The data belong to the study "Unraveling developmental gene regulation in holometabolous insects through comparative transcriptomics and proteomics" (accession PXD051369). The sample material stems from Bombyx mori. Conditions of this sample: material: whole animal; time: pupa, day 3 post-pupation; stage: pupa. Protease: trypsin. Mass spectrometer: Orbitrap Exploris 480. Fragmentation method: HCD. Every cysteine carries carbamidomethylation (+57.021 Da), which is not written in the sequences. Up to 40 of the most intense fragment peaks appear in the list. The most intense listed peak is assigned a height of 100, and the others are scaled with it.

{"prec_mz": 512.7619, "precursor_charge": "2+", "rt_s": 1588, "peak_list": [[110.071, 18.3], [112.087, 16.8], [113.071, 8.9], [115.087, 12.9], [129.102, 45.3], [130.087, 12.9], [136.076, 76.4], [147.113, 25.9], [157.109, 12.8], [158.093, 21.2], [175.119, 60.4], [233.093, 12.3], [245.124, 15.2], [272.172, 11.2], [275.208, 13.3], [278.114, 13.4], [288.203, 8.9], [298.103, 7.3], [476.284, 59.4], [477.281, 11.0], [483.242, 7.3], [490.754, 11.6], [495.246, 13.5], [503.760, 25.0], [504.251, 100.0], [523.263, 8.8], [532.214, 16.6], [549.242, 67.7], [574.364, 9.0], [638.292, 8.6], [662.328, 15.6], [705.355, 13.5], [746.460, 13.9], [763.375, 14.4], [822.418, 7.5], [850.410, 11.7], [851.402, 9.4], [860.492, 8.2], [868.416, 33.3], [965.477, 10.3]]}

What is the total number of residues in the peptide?
8 residues long.

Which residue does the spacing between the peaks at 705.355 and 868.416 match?
With a residue mass of 163.063, tyrosine (Y) matches the gap of 163.061.

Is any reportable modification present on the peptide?
Modifications to report: none.

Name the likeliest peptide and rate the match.
  RYNDLTSR - 99%

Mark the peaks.
ion	m/z
y1	175.12
y4	476.28
y6	705.36
y7	868.42
b4	549.24
b5	662.33
b6	763.38
b7	850.41
y1-18	157.11
y1-17	158.09
y2-17	245.12
b4-17	532.21
a7	822.42
p-18^2	503.76
p-17^2	504.25
int YN	278.11
R-17 immonium	112.09
Y immonium	136.08